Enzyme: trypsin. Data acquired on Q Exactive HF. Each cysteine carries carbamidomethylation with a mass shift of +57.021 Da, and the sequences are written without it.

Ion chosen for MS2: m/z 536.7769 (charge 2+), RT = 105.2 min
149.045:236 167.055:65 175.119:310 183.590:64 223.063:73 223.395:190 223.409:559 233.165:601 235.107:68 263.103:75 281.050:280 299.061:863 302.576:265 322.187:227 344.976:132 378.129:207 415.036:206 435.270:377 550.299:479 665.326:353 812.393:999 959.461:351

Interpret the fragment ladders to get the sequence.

Precursor m/z 536.7769 at 2+ works out to 1071.539 Da neutral mass.

Start at 19.018 (water plus a proton) and follow the y series from the C-terminus:
y1 175.119: +156.101 = R
y3 435.270: +260.151 = a gap that could be F + L/I
y4 550.299: +115.029 = D
y5 665.326: +115.027 = D
y6 812.393: +147.067 = F
y7 959.461: +147.068 = F
From the end of the y ladder to the whole peptide (MH+): 113.09 = L/I

These steps get as far as LFFDD[gap 260.151]R, leaving the gaps open. Leu and Ile weigh the same, so both are written L.

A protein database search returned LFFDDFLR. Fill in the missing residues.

Gap 260.151 -> FL (260.152)
Calculated mass 1071.539 Da; observed 1071.539 Da.

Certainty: confident
Peak assignments: 175.119 y1+, 435.270 y3+, 550.299 y4+, 665.326 y5+, 812.393 y6+, 959.461 y7+, 233.165 a2+, 235.107 int. FD-CO, 263.103 int. FD, 378.129 int. FDD